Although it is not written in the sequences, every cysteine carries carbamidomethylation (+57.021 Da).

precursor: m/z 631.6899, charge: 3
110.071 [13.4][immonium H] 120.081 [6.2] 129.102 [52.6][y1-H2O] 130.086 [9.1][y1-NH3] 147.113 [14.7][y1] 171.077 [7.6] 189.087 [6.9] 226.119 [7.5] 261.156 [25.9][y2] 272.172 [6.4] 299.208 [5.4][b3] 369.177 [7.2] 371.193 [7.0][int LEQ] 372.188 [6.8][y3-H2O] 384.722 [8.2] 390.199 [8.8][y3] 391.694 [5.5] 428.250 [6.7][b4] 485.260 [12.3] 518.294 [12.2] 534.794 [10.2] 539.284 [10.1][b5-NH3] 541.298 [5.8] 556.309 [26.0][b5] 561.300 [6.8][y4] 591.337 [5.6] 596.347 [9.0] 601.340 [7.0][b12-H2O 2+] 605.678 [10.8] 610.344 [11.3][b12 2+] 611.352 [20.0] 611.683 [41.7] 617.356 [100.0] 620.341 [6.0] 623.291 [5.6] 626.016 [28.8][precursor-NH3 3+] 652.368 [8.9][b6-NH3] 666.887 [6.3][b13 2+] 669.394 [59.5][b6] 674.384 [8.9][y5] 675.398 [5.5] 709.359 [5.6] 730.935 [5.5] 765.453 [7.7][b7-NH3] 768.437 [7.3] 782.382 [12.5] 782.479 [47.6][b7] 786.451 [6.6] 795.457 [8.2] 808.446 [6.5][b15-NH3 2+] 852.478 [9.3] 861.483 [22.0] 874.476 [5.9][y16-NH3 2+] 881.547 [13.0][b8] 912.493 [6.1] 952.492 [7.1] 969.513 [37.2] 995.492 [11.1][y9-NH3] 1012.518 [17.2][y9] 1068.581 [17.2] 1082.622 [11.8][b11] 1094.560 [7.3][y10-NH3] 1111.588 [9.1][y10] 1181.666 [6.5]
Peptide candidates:
- KGLEQLLVGGSHLK(+43.01)ENK, fair
Precursor neutral mass: 1892.048 Da

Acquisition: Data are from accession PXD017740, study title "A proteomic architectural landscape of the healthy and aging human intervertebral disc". Origin (species): Homo sapiens. Sample conditions: material: intervertebral disc; extract: 4M guanidine hydrochloride extract, tryptic peptides; fraction: high pH reversed-phase fraction 2. Protease for the digest: trypsin. Instrument used: Orbitrap Fusion Lumos. Fragmentation used: HCD.